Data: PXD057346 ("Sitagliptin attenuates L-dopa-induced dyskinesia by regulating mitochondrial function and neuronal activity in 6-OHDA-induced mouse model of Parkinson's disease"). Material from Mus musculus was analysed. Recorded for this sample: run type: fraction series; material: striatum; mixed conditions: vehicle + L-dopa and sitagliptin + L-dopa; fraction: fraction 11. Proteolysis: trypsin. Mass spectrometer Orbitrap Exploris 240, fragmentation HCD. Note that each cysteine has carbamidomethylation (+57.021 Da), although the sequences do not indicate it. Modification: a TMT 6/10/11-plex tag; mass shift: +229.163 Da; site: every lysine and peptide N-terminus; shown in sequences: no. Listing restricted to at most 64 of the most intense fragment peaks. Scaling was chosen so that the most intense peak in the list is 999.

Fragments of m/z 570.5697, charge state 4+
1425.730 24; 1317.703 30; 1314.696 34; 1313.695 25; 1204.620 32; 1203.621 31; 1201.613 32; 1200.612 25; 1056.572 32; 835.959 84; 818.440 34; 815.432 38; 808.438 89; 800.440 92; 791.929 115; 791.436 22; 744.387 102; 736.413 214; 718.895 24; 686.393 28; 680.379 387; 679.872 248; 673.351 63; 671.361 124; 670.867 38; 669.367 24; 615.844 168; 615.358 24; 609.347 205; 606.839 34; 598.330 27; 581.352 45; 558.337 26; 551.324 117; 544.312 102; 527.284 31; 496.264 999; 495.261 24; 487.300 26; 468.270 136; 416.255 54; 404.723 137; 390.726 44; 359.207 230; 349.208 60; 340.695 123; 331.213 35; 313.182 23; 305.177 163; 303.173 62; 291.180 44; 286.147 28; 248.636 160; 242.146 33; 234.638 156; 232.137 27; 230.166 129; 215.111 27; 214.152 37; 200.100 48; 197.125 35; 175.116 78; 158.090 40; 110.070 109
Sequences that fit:
* EHLAQLQEKAEQIAGR [0.99]
Modified residues: only the fixed ones | Monoisotopic mass: 2278.2799 Da | Error: -13.2 ppm | Backbone bonds with an ion: 15 of 15 | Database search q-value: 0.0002 | Protein: Phytanoyl-CoA hydroxylase-interacting protein (Phyhip, Q8K0S0) | Position in protein: 118-133
Fragment assignments: {"imm(H)": 110.070, "y(1)-NH3": 158.090, "y(1)": 175.116, "internal AQ": 200.100, "internal QL-CO": 214.152, "y(2)-NH3": 215.111, "cleaved tag": 230.166, "y(2)": 232.137, "internal QL": 242.146, "b(2)^2": 248.636, "y(3)-NH3": 286.147, "y(3)": 303.173, "b(3)^2": 305.177, "internal LAQ": 313.182, "a(1)": 331.213, "b(4)^2": 340.695, "b(1)": 359.207, "b(5)^2": 404.723, "y(4)": 416.255, "a(2)": 468.270, "internal EK": 487.300, "b(2)": 496.264, "y(5)-NH3": 527.284, "y(5)": 544.312, "y(8)^2": 551.324, "internal EKA": 558.337, "a(3)": 581.352, "y(9)-H2O^2": 606.839, "b(3)": 609.347, "internal QEK": 615.358, "y(9)^2": 615.844, "y(10)-H2O^2": 670.867, "y(10)-NH3^2": 671.361, "y(6)": 673.351, "y(10)^2": 679.872, "b(4)": 680.379, "internal QEKA": 686.393, "y(11)^2": 736.413, "y(7)": 744.387, "y(12)-H2O^2": 791.436, "y(12)-NH3^2": 791.929, "y(12)^2": 800.440, "b(5)": 808.438, "y(13)^2": 835.959}